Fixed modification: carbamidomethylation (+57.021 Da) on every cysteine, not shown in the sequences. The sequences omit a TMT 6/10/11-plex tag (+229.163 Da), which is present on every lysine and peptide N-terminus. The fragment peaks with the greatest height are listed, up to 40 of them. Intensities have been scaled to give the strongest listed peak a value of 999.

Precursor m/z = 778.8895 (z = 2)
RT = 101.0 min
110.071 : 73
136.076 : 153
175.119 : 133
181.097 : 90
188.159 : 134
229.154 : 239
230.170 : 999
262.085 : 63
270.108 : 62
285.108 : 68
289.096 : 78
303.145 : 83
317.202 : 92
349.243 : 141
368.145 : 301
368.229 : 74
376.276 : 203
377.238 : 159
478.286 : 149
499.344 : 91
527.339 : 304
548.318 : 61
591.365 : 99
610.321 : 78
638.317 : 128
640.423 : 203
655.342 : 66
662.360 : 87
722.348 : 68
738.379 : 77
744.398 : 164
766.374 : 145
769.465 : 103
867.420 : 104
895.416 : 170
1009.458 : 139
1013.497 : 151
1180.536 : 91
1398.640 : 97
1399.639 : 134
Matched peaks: 229.154 y2, 548.318 y4, 662.360 y5, 1180.536 y9, 377.238 b1, 478.286 b2, 638.317 b3, 766.374 b4, 895.416 b5, 1009.458 b6, 368.229 y3-NH3, 349.243 a1, 610.321 a3, 738.379 a4, 867.420 a5, 136.076 imm Y, 230.170 whole tag
Putative peptide: FTCQENYRPI
Chance of being right: 99%
Other possibilities: none close
Elemental formula: C66[13C]4H106N17[15N]O20S; Cleavages seen: 7 of 9; Measured neutral mass: 1555.764 Da
Probable second peptide in the scan: SPLIESTANMDNNQSQK [z=3] - 376.276 y1, 527.339 b3, 591.365 y3, 640.423 b4, 769.465 b5

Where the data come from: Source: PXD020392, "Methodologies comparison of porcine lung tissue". Taxon: Sus scrofa domesticus. Recorded for this sample: material: lung tissue; tmt mix: control and hydrogen sulfide inhalation lung samples; fraction: fraction 4. The protease here was trypsin. Setup: Orbitrap Fusion Lumos, HCD.